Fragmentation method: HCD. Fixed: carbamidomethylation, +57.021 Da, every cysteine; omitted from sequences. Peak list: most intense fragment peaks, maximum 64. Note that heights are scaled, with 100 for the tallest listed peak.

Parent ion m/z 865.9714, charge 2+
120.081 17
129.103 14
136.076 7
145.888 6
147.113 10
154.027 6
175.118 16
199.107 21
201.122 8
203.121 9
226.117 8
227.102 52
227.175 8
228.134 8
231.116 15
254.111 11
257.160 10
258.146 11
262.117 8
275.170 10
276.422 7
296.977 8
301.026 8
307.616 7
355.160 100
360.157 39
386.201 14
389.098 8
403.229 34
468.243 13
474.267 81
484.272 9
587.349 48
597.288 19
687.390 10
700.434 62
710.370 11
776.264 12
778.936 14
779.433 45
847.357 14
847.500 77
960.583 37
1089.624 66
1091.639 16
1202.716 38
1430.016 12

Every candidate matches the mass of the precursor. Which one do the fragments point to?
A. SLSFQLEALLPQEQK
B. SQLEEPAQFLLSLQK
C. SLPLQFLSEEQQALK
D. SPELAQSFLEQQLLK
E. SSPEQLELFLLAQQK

E fits best. Tally of matched b and y ions: 3 for A, 2 for B, 3 for C, 1 for D and 11 for E.

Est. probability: 99%
Peak identities: 120.08 imm. F; 129.10 y1-H2O; 147.11 y1; 199.11 internal PE-CO; 227.10 internal PE; 227.18 internal LL; 254.11 b3-H2O; 257.16 y2-H2O; 258.15 y2-NH3; 275.17 y2; 355.16 internal PEQ; 386.20 y3-NH3; 403.23 y3; 468.24 internal PEQL; 474.27 y4; 484.27 internal QLEL; 587.35 y5; 597.29 internal PEQLE; 700.43 y6; 710.37 internal PEQLEL; 778.94 y13++; 847.50 y7; 960.58 y8; 1089.62 y9; 1202.72 y10